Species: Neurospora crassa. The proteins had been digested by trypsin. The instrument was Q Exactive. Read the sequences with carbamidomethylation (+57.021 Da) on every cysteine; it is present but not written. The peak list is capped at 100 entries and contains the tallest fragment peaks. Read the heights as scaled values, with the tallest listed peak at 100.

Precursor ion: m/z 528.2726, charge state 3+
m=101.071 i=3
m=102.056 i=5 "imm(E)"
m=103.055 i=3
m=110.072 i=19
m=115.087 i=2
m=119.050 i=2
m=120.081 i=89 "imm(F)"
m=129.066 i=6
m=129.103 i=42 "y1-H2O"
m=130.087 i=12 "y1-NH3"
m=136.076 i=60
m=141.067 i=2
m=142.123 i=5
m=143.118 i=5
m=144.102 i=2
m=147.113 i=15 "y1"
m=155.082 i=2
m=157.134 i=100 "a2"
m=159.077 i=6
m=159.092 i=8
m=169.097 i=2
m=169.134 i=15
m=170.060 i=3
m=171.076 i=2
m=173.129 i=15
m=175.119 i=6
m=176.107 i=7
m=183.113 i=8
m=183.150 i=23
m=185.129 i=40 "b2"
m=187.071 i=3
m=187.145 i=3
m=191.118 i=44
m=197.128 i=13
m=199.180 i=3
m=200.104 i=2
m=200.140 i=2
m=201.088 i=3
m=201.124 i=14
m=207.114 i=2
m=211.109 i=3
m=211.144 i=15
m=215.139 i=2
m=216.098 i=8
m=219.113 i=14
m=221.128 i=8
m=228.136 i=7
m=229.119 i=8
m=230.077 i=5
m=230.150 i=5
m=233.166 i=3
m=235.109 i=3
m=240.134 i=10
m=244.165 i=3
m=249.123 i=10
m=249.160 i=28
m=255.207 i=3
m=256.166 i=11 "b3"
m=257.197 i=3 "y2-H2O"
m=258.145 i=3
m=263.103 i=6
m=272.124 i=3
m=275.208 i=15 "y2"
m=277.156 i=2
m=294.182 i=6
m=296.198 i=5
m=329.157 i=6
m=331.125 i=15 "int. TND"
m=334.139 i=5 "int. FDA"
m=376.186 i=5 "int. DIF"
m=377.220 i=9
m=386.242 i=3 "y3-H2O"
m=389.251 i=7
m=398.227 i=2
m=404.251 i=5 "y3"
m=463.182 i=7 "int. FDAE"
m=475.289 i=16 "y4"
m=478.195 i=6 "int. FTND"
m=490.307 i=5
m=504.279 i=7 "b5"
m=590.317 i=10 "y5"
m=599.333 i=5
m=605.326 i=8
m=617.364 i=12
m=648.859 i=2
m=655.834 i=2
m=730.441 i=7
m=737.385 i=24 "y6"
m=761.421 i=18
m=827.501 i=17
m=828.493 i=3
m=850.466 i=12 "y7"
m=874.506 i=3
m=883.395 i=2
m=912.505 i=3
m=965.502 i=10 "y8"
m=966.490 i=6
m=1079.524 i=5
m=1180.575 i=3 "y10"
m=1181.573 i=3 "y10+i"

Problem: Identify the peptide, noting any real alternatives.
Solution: ALAFTNDIFDAEKK
Match confidence: confident, 99%

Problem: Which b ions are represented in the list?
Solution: b2, b3 and b5.